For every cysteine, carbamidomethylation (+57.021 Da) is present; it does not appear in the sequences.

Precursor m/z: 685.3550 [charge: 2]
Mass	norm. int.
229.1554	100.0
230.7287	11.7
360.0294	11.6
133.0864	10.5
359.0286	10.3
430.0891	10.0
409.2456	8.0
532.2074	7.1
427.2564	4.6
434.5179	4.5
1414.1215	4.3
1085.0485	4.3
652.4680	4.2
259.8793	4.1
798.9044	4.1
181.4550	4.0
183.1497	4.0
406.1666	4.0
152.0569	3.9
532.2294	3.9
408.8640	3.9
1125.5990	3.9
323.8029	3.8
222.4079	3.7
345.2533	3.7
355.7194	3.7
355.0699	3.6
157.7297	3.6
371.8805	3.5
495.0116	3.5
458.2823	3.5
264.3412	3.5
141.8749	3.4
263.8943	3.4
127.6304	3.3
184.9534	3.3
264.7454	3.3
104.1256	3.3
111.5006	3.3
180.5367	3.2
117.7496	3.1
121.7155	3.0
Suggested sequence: CLEEVQALPTPL
Conf.: fairly high
Elemental formula: C60H100N14O20S
Cleavages seen: 3 of 11
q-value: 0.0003
Source protein: H/ACA ribonucleoprotein complex subunit 2 (Nhp2, Q9CRB2)
Protein's organism: Mus musculus
Order not shown by the fragments: C1-E4, V5-L8, P9-T10, P11-L12
Fragment matches:
229.16,y2
409.25,y4-18
427.26,y4
532.21,b4

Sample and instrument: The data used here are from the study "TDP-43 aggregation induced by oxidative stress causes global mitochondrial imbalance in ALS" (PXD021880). The sample was prepared from Mus musculus. Enzyme used for proteolysis: trypsin. For these measurements the instrument was Q Exactive HF. These are deconvoluted peaks, so an ion of higher charge, the precursor included, can appear at its 1+ m/z.